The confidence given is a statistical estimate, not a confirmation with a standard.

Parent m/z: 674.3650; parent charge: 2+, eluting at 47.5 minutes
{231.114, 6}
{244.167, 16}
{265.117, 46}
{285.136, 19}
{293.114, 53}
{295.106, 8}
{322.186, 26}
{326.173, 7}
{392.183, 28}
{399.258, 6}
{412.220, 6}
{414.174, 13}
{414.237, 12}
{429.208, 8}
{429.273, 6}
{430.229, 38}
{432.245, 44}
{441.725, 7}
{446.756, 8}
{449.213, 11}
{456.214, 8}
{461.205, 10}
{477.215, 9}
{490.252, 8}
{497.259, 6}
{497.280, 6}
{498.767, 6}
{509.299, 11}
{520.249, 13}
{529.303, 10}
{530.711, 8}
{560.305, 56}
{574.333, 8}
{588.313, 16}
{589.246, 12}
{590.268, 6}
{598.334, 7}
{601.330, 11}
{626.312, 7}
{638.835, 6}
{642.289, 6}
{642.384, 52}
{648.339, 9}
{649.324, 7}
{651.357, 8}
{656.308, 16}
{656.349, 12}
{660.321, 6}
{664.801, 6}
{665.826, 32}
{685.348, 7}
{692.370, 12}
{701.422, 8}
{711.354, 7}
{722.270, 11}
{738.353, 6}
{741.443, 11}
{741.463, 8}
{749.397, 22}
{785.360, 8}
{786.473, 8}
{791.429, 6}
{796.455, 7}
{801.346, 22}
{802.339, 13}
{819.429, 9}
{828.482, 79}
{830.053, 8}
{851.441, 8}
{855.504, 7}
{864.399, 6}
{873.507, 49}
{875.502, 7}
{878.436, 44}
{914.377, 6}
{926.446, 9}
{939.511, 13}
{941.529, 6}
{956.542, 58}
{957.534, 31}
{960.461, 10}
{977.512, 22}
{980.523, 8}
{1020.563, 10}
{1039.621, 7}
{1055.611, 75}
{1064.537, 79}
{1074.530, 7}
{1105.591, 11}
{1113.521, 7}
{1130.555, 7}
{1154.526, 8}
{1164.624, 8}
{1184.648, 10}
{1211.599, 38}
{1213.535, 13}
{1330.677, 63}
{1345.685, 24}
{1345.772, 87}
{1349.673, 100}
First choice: YEVQSVLVGEPK (0.99)
Elemental formula: C61H98N14O20
Theoretical neutral mass: 1346.7082 Da
Share of listed intensity explained: 29%
Bonds covered: 9 of 11
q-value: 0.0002
Measured neutral mass: 1346.715 Da
Order not shown by the fragments: G9-E10, P11-K12
Explained peaks:
m/z 244.167: y2
m/z 265.117: a2
m/z 293.114: b2
m/z 392.183: b3
m/z 399.258: int. SVLV
m/z 412.220: y4-H2O
m/z 414.237: int. VQSV
m/z 430.229: y4
m/z 520.249: b4
m/z 529.303: y5
m/z 642.384: y6
m/z 741.443: y7
m/z 791.429: a7
m/z 819.429: b7
m/z 828.482: y8
m/z 939.511: y9-NH3
m/z 956.542: y9
m/z 1055.611: y10
m/z 1184.648: y11
Probable co-eluting peptide: GQGSFTVLGAPTSK (2+), giving y4 432.245, y6 560.305, y9 873.507, y12 1164.624

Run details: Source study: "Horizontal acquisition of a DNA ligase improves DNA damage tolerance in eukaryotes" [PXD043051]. Sample from Adineta vaga. Recorded for this sample: material: whole animal soluble protein extract. Proteolysis: trypsin. Data were collected on timsTOF Pro.